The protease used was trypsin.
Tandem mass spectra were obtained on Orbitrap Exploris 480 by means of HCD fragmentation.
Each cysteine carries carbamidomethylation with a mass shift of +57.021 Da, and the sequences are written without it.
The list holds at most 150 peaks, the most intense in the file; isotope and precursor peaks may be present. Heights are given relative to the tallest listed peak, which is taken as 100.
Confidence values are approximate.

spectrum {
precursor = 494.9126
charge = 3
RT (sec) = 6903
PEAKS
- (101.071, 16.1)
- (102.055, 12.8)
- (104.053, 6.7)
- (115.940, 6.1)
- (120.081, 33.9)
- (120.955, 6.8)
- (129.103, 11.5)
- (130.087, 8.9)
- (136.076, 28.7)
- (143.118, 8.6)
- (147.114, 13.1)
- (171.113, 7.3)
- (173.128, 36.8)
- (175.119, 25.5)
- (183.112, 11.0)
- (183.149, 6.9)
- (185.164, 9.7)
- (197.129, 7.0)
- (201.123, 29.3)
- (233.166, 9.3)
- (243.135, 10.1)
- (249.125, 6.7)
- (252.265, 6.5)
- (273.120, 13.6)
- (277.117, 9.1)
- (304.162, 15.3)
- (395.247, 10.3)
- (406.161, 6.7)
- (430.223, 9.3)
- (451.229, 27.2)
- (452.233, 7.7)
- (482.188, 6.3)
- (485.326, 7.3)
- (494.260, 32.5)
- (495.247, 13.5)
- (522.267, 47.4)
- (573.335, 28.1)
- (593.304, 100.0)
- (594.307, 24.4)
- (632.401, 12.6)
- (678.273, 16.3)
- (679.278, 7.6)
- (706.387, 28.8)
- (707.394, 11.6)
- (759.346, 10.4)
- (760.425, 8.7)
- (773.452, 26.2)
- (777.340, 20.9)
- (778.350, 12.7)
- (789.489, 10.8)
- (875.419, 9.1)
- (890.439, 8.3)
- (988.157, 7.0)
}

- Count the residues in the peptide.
  Residue count: 13.

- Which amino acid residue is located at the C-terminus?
  Arginine, symbol R.

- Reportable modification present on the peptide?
  No, there is none to report.

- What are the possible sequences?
  SGQFEEVIAAFER [99%]

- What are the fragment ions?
  175.119 (y1+), 304.162 (y2+), 451.229 (y3+), 522.267 (y4+), 593.304 (y5+), 706.387 (y6+), 273.120 (b3+), 678.273 (b6+), 777.340 (b7+), 249.125 (internal FE-CO), 277.117 (internal FE), 406.161 (internal FEE), 101.071 (immonium Q), 102.055 (immonium E), 120.081 (immonium F), 452.233 (y3+ iso1), 594.307 (y5+ iso1), 679.278 (b6+ iso1), 707.394 (y6+ iso1), 778.350 (b7+ iso1)

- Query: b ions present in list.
  b3, b6 and b7.

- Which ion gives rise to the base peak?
  Peak m/z 593.304 -> y5+: the last 5 residues (AAFER), charge 1+.

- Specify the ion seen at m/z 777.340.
  The ion observed at m/z 777.340 is b7+. It represents the first 7 residues (SGQFEEV), charge 1+.

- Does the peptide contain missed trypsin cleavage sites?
  It has none.